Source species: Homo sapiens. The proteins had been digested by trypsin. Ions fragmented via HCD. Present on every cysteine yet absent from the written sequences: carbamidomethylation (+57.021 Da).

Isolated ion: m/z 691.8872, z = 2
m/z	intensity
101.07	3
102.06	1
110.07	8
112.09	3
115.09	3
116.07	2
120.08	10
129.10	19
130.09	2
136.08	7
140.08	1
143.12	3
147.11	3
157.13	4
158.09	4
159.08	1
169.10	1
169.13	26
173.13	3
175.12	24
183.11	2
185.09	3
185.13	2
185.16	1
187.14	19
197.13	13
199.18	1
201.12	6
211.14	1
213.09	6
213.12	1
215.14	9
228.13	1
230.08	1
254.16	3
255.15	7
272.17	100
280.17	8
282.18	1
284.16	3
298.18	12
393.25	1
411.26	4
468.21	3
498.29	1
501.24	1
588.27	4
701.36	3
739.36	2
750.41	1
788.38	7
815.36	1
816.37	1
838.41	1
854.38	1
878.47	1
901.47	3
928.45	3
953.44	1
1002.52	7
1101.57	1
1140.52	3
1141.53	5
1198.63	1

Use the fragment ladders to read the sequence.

The uncharged mass of the precursor at m/z 691.8872 (2+) is 1381.760 Da.

Reading the y ions from the C-terminus, with water plus a proton (19.018) as the start:
y1 175.12: +156.10 = R
y2 272.17: +97.05 = P
y ion 501.24: +229.07 = a gap that could be D + N
y ion 588.27: +87.03 = S
y ion 701.36: +113.09 = L/I
y ion 788.38: +87.02 = S
y ion 901.47: +113.09 = L/I
y ion 1002.52: +101.05 = T
y ion 1101.57: +99.05 = V
y ion 1198.63: +97.06 = P
Mass difference, last y ion to MH+: 184.14 = a gap that could be A + L/I

b ions, from the N-terminus, starting at a proton (1.007):
b2 185.13: +184.12 = a gap that could be A + L/I
b3 282.18: +97.05 = P

Reading, N- to C-terminus: [184.12 Da]PVTLSLS[229.07 Da]PR (unresolved stretches are given as masses). Any L could be I.

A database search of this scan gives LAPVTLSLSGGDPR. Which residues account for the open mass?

184.12 = LA (calculated 184.121)
229.07 = GGD (calculated 229.070)
Calculated mass 1381.757 Da; observed 1381.760 Da.

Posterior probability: 99%
Fragment annotation:
112.09,imm. R-NH3
157.13,a2
158.09,y1-NH3
169.10,int AP
169.13,int PV-CO
173.13,int VT-CO
175.12,y1
183.11,int VT-H2O
185.09,int DP-CO
185.13,b2
187.14,int TL-CO
197.13,int PV
201.12,int VT
213.09,int DP
215.14,int TL
230.08,int GGD
254.16,y2-H2O
255.15,y2-NH3
272.17,y2
280.17,int PVT-H2O
282.18,b3
298.18,int PVT
411.26,int PVTL
498.29,int PVTLS
501.24,y5
588.27,y6
701.36,y7
788.38,y8
901.47,y9
1002.52,y10
1101.57,y11
1198.63,y12